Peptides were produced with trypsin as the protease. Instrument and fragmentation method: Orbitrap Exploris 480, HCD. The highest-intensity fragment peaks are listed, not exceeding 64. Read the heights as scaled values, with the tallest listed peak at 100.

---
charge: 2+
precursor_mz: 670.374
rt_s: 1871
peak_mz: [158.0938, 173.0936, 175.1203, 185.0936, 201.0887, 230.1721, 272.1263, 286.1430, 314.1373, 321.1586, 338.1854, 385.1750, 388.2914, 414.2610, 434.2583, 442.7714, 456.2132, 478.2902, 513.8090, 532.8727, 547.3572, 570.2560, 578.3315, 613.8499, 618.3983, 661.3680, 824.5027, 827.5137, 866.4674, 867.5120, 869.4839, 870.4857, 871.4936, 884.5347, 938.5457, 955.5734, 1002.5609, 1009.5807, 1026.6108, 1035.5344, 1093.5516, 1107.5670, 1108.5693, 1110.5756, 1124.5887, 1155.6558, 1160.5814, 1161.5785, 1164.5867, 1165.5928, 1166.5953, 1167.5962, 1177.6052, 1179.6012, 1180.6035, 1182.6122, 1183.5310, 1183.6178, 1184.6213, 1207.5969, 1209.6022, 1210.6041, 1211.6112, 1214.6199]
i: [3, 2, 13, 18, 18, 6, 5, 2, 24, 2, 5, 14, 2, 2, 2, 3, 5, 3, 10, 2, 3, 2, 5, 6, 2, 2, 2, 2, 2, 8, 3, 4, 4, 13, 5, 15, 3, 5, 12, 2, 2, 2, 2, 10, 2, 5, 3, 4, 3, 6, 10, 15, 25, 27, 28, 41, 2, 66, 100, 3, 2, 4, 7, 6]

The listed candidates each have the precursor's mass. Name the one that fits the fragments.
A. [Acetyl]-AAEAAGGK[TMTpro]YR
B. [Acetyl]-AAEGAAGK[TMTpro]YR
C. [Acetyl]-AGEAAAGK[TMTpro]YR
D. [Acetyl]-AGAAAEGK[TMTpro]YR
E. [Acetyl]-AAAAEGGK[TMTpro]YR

[Acetyl]-AAEAAGGK[TMTpro]YR, option A. The number of matched b and y ions is 18 for A, 12 for B, 6 for C, 6 for D and 12 for E.

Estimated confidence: very strong
Peak labels:
- 314.1373: b(3)
- 185.0936: b(2)
- 955.5734: y(6)
- 385.1750: b(4)
- 175.1203: y(1)
- 884.5347: y(5)
- 1026.6108: y(7)
- 513.8090: y(7)^2
- 867.5120: y(5)-17
- 613.8499: y(9)^2
- 938.5457: y(6)-17
- 338.1854: y(2)
- 1155.6558: y(8)
- 578.3315: y(8)^2
- 1009.5807: y(7)-17
- 456.2132: b(5)
- 272.1263: internal AEA
- 478.2902: y(6)^2
- 158.0938: y(1)-17
- 1002.5609: b(8)
- 547.3572: internal GGK[TMTpro]
- 442.7714: y(5)^2
- 661.3680: parent-18^2
- 434.2583: y(5)-17^2
- 618.3983: internal AGGK[TMTpro]
- 286.1430: a(3)
- 321.1586: y(2)-17
- 827.5137: y(4)
- 570.2560: b(7)